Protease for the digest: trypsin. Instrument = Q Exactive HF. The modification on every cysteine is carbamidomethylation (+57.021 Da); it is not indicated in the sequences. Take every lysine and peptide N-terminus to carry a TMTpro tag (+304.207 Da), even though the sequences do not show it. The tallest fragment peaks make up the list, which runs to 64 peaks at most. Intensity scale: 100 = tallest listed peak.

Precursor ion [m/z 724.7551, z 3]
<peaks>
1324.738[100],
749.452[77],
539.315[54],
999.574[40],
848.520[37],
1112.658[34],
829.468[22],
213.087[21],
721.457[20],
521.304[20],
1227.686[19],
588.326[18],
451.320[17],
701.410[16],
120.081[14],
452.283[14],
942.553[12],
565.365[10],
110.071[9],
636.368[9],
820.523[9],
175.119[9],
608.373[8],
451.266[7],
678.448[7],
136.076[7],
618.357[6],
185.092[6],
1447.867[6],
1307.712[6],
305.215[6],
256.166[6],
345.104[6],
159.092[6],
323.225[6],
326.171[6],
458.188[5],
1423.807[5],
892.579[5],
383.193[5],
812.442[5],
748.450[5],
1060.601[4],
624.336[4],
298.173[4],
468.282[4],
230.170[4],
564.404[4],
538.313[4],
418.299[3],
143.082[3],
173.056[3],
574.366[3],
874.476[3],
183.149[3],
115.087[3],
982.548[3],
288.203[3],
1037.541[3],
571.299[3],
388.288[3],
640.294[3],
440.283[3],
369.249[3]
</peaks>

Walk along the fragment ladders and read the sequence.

Neutral precursor mass: 2171.243 Da, from m/z 724.7551 at charge 3+.

For the y series, read from the C-terminus and start from water plus a proton (19.018):
y1 175.119: +156.101 = R
y2 288.203: +113.084 = L/I
y3 451.266: +163.063 = Y
y4 588.326: +137.060 = H
y5 701.410: +113.084 = L/I
y6 829.468: +128.058 = Q
y7 942.553: +113.085 = L/I
y8 999.574: +57.021 = G
y9 1112.658: +113.084 = L/I
y10 1227.686: +115.028 = D
y11 1324.738: +97.052 = P
y12 1423.807: +99.069 = V
The gap from the last y ion to the whole peptide (MH+) is 748.44, which corresponds to residues not identified by this step

Here is the b series, read from the N-terminus and starting from a proton (1.007):
b1 452.283: +451.276 = F with the terminal +304.21
b2 539.315: +87.032 = S
b3 636.368: +97.053 = P
b4 749.452: +113.084 = L/I
b5 848.520: +99.068 = V
b7 1060.601: +212.081 = a gap, perhaps D + P

The sequence assigned to this spectrum is FSPIVPDLGLQIHYLR, and its computed mass is 2171.243 Da. Caveat: nothing in these steps tells L from I.

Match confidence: 99%
Fragment matches:
immonium H: 110.071
immonium F: 120.081
immonium Y: 136.076
y1: 175.119
int SP: 185.092
int PD: 213.087
y2: 288.203
cleaved tag: 305.215
int PDL: 326.171
int PDLG: 383.193
y3: 451.266
b1: 452.283
b2-H2O: 521.304
b2: 539.315
y4-NH3: 571.299
y4: 588.326
a3: 608.373
b3-H2O: 618.357
int PDLGLQ: 624.336
b3: 636.368
y5: 701.410
a4: 721.457
b4: 749.452
y6-NH3: 812.442
a5: 820.523
y6: 829.468
b5: 848.520
y7: 942.553
y8-NH3: 982.548
y8: 999.574
b7: 1060.601
y9: 1112.658
y10: 1227.686
y11-NH3: 1307.712
y11: 1324.738
y12: 1423.807